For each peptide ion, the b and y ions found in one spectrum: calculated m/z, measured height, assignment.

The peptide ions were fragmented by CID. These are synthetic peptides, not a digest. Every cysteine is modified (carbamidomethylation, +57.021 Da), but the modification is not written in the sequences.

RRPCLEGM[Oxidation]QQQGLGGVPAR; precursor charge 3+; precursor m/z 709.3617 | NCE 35
246.1561 | 1 (y2); 250.1530 | 1 (y5++); 313.2095 | 4 (b2); 335.2057 | 1 (y7++); 342.1921 | 2 (b5++); 343.2088 | 7 (y3)
363.7165 | 1 (y8++); 406.7134 | 26 (b6++); 410.2623 | 1 (b3); 442.2773 | 2 (y4); 499.2987 | 6 (y5); 508.7419 | 2 (b8++)
555.8044 | 2 (y11++); 556.3202 | 16 (y6); 570.2929 | 2 (b4); 572.7711 | 1 (b9++); 629.3221 | 2 (y12++); 657.8328 | 9 (y13++)
669.4042 | 17 (y7); 700.8297 | 100 (b11++); 722.3541 | 1 (y14++); 726.4257 | 13 (y8); 729.3405 | 3 (b12++); 785.8825 | 6 (b13++)
812.4196 | 2 (b6); 814.3932 | 4 (b14++); 842.9039 | 4 (b15++); 854.4843 | 9 (y9); 892.4382 | 26 (b16++); 907.4378 | 7 (y17++)
976.4831 | 27 (b18++); 982.5428 | 4 (y10); 1016.4764 | 1 (b8); 1110.6014 | 2 (y11); 1144.5350 | 1 (b9); 1257.6368 | 1 (y12)
1272.5936 | 2 (b10); 1314.6583 | 9 (y13); 1556.7849 | 1 (y15)

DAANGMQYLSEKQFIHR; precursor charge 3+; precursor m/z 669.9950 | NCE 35
187.0713 | 1 (b2); 213.1346 | 2 (y3++); 258.1085 | 6 (b3); 312.1779 | 3 (y2); 372.1514 | 3 (b4); 425.2619 | 3 (y3)
429.1729 | 3 (b5); 479.2669 | 2 (y7++); 522.7829 | 9 (y8++); 560.2133 | 5 (b6); 572.3303 | 8 (y4); 579.3250 | 13 (y9++)
654.7981 | 20 (b12++); 660.8566 | 65 (y10++); 688.2719 | 4 (b7); 700.3889 | 4 (y5); 724.8859 | 13 (y11++); 790.4061 | 22 (y12++)
792.3616 | 5 (b14++); 818.9169 | 76 (y13++); 828.4839 | 18 (y6); 851.3352 | 5 (b8); 875.9383 | 100 (y14++); 911.4568 | 70 (y15++)
917.4330 | 3 (b16++); 957.5265 | 1 (y7); 964.4193 | 8 (b9); 1044.5585 | 1 (y8); 1051.4513 | 3 (b10); 1157.6426 | 1 (y9)
1636.8264 | 1 (y13); 1821.9065 | 1 (y15)

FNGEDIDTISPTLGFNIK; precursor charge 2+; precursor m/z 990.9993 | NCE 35
319.1401 | 1 (b3); 374.2398 | 2 (y3); 448.1827 | 2 (b4); 521.3082 | 2 (y4); 545.3188 | 2 (y10++); 563.2096 | 4 (b5)
578.3297 | 14 (y5); 653.3561 | 1 (y12++); 676.2937 | 5 (b6); 691.4138 | 5 (y6); 709.8981 | 1 (y13++); 767.4116 | 1 (y14++)
791.3206 | 10 (b7); 792.4614 | 4 (y7); 860.4436 | 4 (y16++); 889.5142 | 51 (y8); 892.3683 | 6 (b8); 917.4651 | 1 (y17++)
976.5462 | 100 (y9); 1005.4524 | 12 (b9); 1089.6302 | 16 (y10); 1092.4844 | 10 (b10); 1189.5371 | 1 (b11); 1190.6780 | 17 (y11)
1290.5848 | 2 (b12); 1305.7048 | 32 (y12); 1403.6689 | 6 (b13); 1418.7889 | 6 (y13); 1460.6903 | 1 (b14); 1533.8159 | 5 (y14)
1607.7588 | 2 (b15); 1662.8585 | 1 (y15); 1719.8800 | 1 (y16); 1721.8018 | 1 (b16); 1833.9229 | 1 (y17); 1834.8857 | 3 (b17)

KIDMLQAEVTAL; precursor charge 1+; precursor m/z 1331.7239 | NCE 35
403.2551 | 1 (y4); 488.2537 | 1 (b4); 532.2977 | 1 (y5); 601.3378 | 5 (b5); 603.3348 | 1 (y6); 729.3964 | 9 (b6)
731.3934 | 1 (y7); 800.4335 | 12 (b7); 844.4775 | 3 (y8); 929.4761 | 26 (b8); 975.5179 | 1 (y9); 1028.5444 | 76 (b9)
1090.5449 | 1 (y10); 1129.5922 | 46 (b10); 1200.6293 | 100 (b11); 1203.6289 | 1 (y11)

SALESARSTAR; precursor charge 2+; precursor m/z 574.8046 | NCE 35
175.1190 | 18 (y1); 246.1561 | 6 (y2); 272.1605 | 16 (b3); 331.1906 | 7 (y6++); 347.2037 | 8 (y3); 358.1903 | 1 (b7++)
374.7067 | 100 (y7++); 401.2031 | 7 (b4); 434.2358 | 46 (y4); 439.2279 | 10 (y8++); 452.2302 | 5 (b9++); 487.7487 | 7 (b10++)
488.2351 | 7 (b5); 495.7700 | 25 (y9++); 531.2885 | 12 (y10++); 559.2722 | 4 (b6); 590.3369 | 2 (y5); 661.3740 | 3 (y6)
715.3734 | 25 (b7); 748.4060 | 7 (y7); 802.4053 | 6 (b8); 877.4486 | 4 (y8); 903.4531 | 14 (b9); 974.4902 | 92 (b10)
990.5327 | 1 (y9)

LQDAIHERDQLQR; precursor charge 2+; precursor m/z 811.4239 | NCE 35
242.1499 | 1 (b2); 303.1775 | 1 (y2); 357.1768 | 2 (b3); 404.2034 | 1 (b7++); 408.2278 | 2 (y6++); 416.2616 | 1 (y3)
428.2140 | 3 (b4); 482.2540 | 1 (b8++); 541.2785 | 4 (y8++); 541.2980 | 4 (b5); 544.3202 | 31 (y4); 603.7968 | 2 (b10++)
633.3391 | 100 (y10++); 659.3471 | 9 (y5); 660.3387 | 7 (b11++); 678.3569 | 3 (b6); 690.8525 | 4 (y11++); 724.3680 | 4 (b12++)
815.4482 | 1 (y6); 944.4908 | 1 (y7); 963.5007 | 4 (b8); 1078.5276 | 33 (b9); 1081.5497 | 1 (y8); 1194.6338 | 1 (y9)
1206.5862 | 3 (b10); 1319.6703 | 1 (b11); 1447.7288 | 6 (b12)

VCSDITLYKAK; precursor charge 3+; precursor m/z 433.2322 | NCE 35
147.1128 | 1 (y1); 218.1499 | 1 (y2); 255.1577 | 2 (y4++); 260.1064 | 11 (b2); 311.6998 | 7 (y5++); 346.2449 | 3 (y3)
347.1384 | 1 (b3); 362.2236 | 6 (y6++); 418.7657 | 10 (y7++); 462.1653 | 6 (b4); 476.2791 | 3 (y8++); 509.3082 | 24 (y4)
519.7951 | 100 (y9++); 575.2494 | 8 (b5); 576.2919 | 3 (b10++); 599.8105 | 69 (y10++); 622.3923 | 13 (y5); 676.2971 | 3 (b6)
723.4399 | 5 (y6); 789.3811 | 1 (b7); 836.5240 | 1 (y7); 951.5510 | 1 (y8); 952.4445 | 1 (b8); 1038.5830 | 1 (y9)

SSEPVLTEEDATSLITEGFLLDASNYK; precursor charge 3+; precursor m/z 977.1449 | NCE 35
304.1139 | 4 (b3); 310.1761 | 10 (y2); 349.1612 | 4 (y6++); 405.7032 | 7 (y7++); 424.2191 | 38 (y3); 500.2351 | 3 (b5)
511.2511 | 56 (y4); 564.2902 | 7 (y10++); 582.2882 | 39 (y5); 613.3192 | 19 (b6); 697.3151 | 100 (y6); 714.3668 | 29 (b7)
735.8774 | 24 (y13++); 810.3992 | 83 (y7); 835.9354 | 26 (y15++); 843.4094 | 39 (b8); 886.4593 | 36 (y16++); 921.9778 | 52 (y17++)
923.4833 | 47 (y8); 1044.0126 | 22 (y19++); 1070.5516 | 48 (y9); 1087.4790 | 16 (b10); 1108.5339 | 24 (y20++); 1127.5731 | 51 (y10)
1159.0577 | 75 (y21++); 1215.5997 | 8 (y22++); 1256.6157 | 15 (y11); 1259.5637 | 20 (b12); 1265.1339 | 4 (y23++); 1346.5958 | 16 (b13)
1357.6635 | 16 (y12); 1378.1816 | 8 (y25++); 1459.6798 | 21 (b14); 1470.7474 | 7 (y13); 1572.7639 | 54 (b15); 1670.8635 | 3 (y15)
1802.8542 | 16 (b17)

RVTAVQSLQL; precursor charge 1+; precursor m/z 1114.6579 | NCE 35
357.2245 | 3 (b3); 373.2445 | 1 (y3); 428.2616 | 6 (b4); 460.2766 | 1 (y4); 527.3300 | 12 (b5); 588.3351 | 2 (y5)
655.3886 | 13 (b6); 687.4036 | 1 (y6); 742.4206 | 18 (b7); 758.4407 | 1 (y7); 855.5047 | 43 (b8); 859.4883 | 1 (y8)
958.5568 | 2 (y9); 983.5632 | 100 (b9)

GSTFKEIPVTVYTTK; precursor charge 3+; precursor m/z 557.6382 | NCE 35
175.1077 | 1 (y3++); 246.1084 | 1 (b3); 248.1605 | 1 (y2); 261.1396 | 1 (b5++); 306.1736 | 2 (y5++); 325.6609 | 1 (b6++)
349.2082 | 4 (y3); 356.6974 | 20 (y6++); 382.2029 | 14 (b7++); 393.1768 | 1 (b4); 406.2316 | 1 (y7++); 430.7292 | 33 (b8++)
454.7580 | 100 (y8++); 480.2635 | 1 (b9++); 511.3000 | 2 (y9++); 512.2715 | 30 (y4); 530.7873 | 25 (b10++); 575.8214 | 1 (y10++)
580.3215 | 10 (b11++); 611.3399 | 15 (y5); 639.8688 | 1 (y11++); 650.3144 | 4 (b6); 661.8531 | 2 (b12++); 712.3770 | 59 (b13++)
712.3876 | 59 (y6); 713.4030 | 30 (y12++); 762.9009 | 2 (b14++); 763.3985 | 53 (b7); 807.4429 | 1 (y14++); 811.4560 | 9 (y7)
860.4512 | 1 (b8); 908.5088 | 13 (y8); 959.5197 | 10 (b9); 1060.5674 | 1 (b10); 1159.6357 | 1 (b11)

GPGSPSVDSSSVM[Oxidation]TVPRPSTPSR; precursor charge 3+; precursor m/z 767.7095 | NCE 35
262.1510 | 1 (y2); 274.1454 | 1 (y5++); 299.1350 | 6 (b4); 359.2037 | 1 (y3); 396.1878 | 1 (b5); 449.2487 | 2 (y8++)
460.2514 | 1 (y4); 483.2198 | 1 (b6); 498.7829 | 3 (y9++); 547.2834 | 1 (y5); 549.3067 | 20 (y10++); 582.2882 | 2 (b7)
622.8244 | 1 (y11++); 644.3362 | 1 (y6); 672.3586 | 1 (y12++); 697.3151 | 5 (b8); 715.8746 | 1 (y13++); 784.3472 | 1 (b9)
800.4373 | 1 (y7); 802.9067 | 15 (y15++); 829.3961 | 2 (b17++); 860.4202 | 24 (y16++); 877.9225 | 1 (b18++); 897.4901 | 1 (y8)
921.4385 | 2 (b19++); 953.4704 | 8 (y18++); 971.9624 | 1 (b20++); 1001.9968 | 100 (y19++); 1020.4888 | 1 (b21++); 1045.5128 | 3 (y20++)
1057.4796 | 1 (b12); 1064.0048 | 1 (b22++); 1074.0236 | 7 (y21++); 1097.6062 | 1 (y10); 1244.6416 | 1 (y11); 1305.5627 | 1 (b14)
1404.6311 | 1 (b15)

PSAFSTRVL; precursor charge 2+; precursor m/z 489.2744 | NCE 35
185.0921 | 23 (b2); 231.1703 | 5 (y2); 244.6632 | 1 (y4++); 256.1292 | 25 (b3); 288.1792 | 1 (y5++); 361.7134 | 2 (y6++)
374.1928 | 44 (b7++); 387.2714 | 8 (y3); 397.2320 | 1 (y7++); 403.1976 | 21 (b4); 423.7271 | 89 (b8++); 440.7480 | 1 (y8++)
488.3191 | 1 (y4); 490.2296 | 1 (b5); 575.3511 | 100 (y5); 591.2773 | 2 (b6); 722.4196 | 75 (y6); 747.3784 | 10 (b7)
793.4567 | 93 (y7); 846.4468 | 5 (b8); 880.4887 | 51 (y8)

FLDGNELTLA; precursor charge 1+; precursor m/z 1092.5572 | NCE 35
376.1867 | 2 (b3); 417.2708 | 1 (y4); 433.2082 | 1 (b4); 546.3134 | 2 (y5); 547.2511 | 4 (b5); 660.3563 | 2 (y6)
676.2937 | 13 (b6); 717.3777 | 2 (y7); 789.3777 | 22 (b7); 832.4047 | 5 (y8); 890.4254 | 41 (b8); 945.4888 | 1 (y9)
1003.5095 | 100 (b9)